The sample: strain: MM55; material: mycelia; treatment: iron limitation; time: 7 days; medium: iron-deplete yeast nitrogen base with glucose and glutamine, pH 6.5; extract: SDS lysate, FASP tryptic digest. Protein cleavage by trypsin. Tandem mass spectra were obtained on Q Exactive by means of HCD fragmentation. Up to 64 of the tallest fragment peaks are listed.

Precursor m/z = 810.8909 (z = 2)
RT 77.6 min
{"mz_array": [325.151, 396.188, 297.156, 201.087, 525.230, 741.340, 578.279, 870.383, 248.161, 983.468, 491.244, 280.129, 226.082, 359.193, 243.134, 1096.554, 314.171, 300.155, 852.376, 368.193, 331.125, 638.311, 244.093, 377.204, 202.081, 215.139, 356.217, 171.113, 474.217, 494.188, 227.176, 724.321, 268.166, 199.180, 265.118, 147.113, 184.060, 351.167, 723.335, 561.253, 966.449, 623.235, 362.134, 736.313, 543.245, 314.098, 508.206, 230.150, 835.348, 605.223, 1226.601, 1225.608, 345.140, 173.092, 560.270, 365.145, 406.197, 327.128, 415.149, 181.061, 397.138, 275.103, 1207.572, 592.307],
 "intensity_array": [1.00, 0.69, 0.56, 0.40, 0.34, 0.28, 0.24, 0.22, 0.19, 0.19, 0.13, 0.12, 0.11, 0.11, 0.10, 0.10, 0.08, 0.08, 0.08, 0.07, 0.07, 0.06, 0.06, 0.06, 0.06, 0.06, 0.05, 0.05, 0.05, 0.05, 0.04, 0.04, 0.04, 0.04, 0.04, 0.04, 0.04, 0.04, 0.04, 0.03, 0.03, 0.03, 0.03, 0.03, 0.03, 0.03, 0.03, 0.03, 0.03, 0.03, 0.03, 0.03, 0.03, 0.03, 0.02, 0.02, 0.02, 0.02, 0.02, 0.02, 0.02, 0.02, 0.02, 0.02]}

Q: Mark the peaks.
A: {"325.151": "b3", "396.188": "b4", "297.156": "a3", "201.087": "int. AE", "525.230": "b5", "741.340": "y6", "578.279": "y5", "870.383": "y7", "248.161": "y2", "983.468": "y8", "491.244": "y4", "226.082": "b2", "359.193": "y3-H2O", "243.134": "int. EL", "1096.554": "y9", "314.171": "int. AEL", "300.155": "int. VAE", "852.376": "y7-H2O", "368.193": "a4", "331.125": "int. SNE", "638.311": "b6", "244.093": "int. NE", "377.204": "y3", "202.081": "int. SN", "215.139": "int. EL-CO", "356.217": "int. ELL", "171.113": "int. VA", "474.217": "y4-NH3", "494.188": "int. EYSN", "227.176": "int. LL", "724.321": "y6-NH3", "199.180": "int. LL-CO", "147.113": "y1", "723.335": "y6-H2O", "561.253": "y5-NH3", "966.449": "y8-NH3", "508.206": "b5-NH3", "230.150": "y2-H2O", "345.140": "int. NET", "173.092": "int. AE-CO", "560.270": "y5-H2O", "365.145": "int. YSN", "406.197": "int. LEY", "327.128": "int. NET-H2O"}

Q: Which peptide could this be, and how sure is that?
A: [Gln->pyro-Glu]-QNVAELLEYSNETK 99%

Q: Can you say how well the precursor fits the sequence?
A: Taking 810.8912 as the calculated m/z, the error equals -0.4 ppm.

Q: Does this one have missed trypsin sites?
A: Missed cleavages: none.

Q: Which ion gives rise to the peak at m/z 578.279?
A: m/z 578.279: y5, the last 5 residues (SNETK), charge 1+.